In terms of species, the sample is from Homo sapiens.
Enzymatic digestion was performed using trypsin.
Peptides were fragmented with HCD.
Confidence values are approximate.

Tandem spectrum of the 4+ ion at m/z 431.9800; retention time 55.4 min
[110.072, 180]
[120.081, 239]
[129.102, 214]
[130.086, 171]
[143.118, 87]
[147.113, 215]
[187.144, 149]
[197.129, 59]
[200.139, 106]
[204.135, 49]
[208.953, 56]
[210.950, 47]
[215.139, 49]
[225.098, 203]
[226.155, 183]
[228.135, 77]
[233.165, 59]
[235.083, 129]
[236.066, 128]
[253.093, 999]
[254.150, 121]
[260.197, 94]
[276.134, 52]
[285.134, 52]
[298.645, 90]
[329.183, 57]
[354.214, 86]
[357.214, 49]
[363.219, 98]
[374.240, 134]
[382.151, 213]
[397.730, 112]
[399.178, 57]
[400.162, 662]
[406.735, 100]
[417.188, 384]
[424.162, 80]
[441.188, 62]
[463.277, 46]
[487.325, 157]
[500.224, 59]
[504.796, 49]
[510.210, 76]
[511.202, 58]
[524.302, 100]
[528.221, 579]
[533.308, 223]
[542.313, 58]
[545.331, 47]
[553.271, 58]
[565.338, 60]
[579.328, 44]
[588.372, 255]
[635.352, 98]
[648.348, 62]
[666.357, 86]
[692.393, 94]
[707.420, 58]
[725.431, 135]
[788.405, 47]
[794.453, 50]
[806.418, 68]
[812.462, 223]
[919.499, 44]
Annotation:
mz,ion
147.11,y1 +K
260.20,y2 +I
374.24,y3 +N
487.33,y4 +L
588.37,y5 +T
725.43,y6 +H
363.22,y6 2+
812.46,y7 +S
406.74,y7 2+
463.28,y8 2+ +L
542.31,y10 2+ +GT
253.09,b2 +DH
400.16,b3 +F
528.22,b4 +Q
129.10,y1-H2O
130.09,y1-NH3
357.21,y3-NH3
707.42,y6-H2O
354.21,y6-H2O 2+
794.45,y7-H2O
397.73,y7-H2O 2+
504.80,y9-H2O 2+
533.31,y10-H2O 2+
235.08,b2-H2O
382.15,b3-H2O
510.21,b4-H2O
225.10,a2
500.22,a4
187.14,internal TL-CO
197.13,internal TL-H2O
200.14,internal LN-CO
215.14,internal TL
228.14,internal LN
276.13,internal FQ
285.13,internal HF
329.18,internal TLN
110.07,imm(H)
120.08,imm(F)
First choice: DHFQLGTLSHTLNIK selected as M+1
Estimated confidence: 55%
Other candidates: DHFQ(deam)LGTLSHTLNIK, 35%
A deamidated peptide is hard to tell from a heavier isotope of the unmodified one.
Organism: Homo sapiens
Precursor neutral mass: 1723.891 Da (M+1 peak)